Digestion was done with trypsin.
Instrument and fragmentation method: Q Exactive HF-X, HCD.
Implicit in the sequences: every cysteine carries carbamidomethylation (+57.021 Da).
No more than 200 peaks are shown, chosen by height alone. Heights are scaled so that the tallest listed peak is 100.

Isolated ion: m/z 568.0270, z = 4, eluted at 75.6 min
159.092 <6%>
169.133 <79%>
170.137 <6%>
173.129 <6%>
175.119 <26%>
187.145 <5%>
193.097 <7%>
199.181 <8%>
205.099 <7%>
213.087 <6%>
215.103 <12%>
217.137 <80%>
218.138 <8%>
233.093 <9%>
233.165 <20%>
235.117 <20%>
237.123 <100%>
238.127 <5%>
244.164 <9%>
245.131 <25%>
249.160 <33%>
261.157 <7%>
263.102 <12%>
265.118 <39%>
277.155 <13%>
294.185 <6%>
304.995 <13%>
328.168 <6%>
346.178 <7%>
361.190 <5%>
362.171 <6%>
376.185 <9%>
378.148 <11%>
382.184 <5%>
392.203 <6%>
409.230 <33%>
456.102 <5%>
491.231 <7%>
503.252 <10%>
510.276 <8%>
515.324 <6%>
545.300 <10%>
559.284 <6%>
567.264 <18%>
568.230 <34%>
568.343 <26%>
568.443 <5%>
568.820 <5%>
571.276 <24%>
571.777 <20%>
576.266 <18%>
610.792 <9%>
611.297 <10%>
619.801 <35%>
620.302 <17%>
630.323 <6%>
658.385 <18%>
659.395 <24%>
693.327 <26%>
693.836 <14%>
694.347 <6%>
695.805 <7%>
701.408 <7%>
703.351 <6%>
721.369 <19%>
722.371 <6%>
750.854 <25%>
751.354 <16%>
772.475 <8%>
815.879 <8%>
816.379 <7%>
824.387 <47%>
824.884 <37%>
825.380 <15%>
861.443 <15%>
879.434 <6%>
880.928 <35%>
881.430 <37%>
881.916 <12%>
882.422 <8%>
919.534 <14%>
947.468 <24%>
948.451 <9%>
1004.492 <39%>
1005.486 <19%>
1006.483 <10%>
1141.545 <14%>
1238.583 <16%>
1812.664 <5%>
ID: IMTYLFDFPHGPEPNTPHR, probability 99%
Molecular formula: C105H149N27O28S
Mass error: +0.1 ppm
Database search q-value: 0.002
Observed mass: 2268.079 Da
Cleavage: one end was not made by the enzyme
Stretches of unproven order: I1-M2, P12-E13, P14-N15, P17-H18
Interpreted peaks: 175.119 -> y1; 205.099 -> int(MT-CO); 217.137 -> a2; 218.138 -> a2 13C; 233.093 -> int(MT); 233.165 -> int(LF-CO); 235.117 -> int(PH); 237.123 -> int(TY-CO); 238.127 -> int(TY-CO) 13C; 245.131 -> b2; 249.160 -> int(YL-CO); 261.157 -> int(LF); 263.102 -> int(FD); 265.118 -> int(TY); 277.155 -> int(YL); 328.168 -> b3-H2O; 346.178 -> b3; 361.190 -> y6++; 376.185 -> int(LFD); 382.184 -> int(FPH); 392.203 -> y3-NH3; 409.230 -> y3; 491.231 -> b4-H2O; 510.276 -> y4; 571.276 -> y10++; 571.777 -> y10++ 13C; 610.792 -> y11-H2O++; 611.297 -> y11-NH3++; 619.801 -> y11++; 620.302 -> y11++ 13C; 693.327 -> y12++; 703.351 -> y6-H2O; 721.369 -> y6; 722.371 -> y6 13C; 750.854 -> y13++; 751.354 -> y13++ 13C; 815.879 -> y14-NH3++; 816.379 -> y14-NH3++ 13C; 824.387 -> y14++; 824.884 -> y14++ 13C; 825.380 -> y14++ 13C2; 880.928 -> y15++; 881.430 -> y15++ 13C; 947.468 -> y8; 1004.492 -> y9; 1141.545 -> y10; 1238.583 -> y11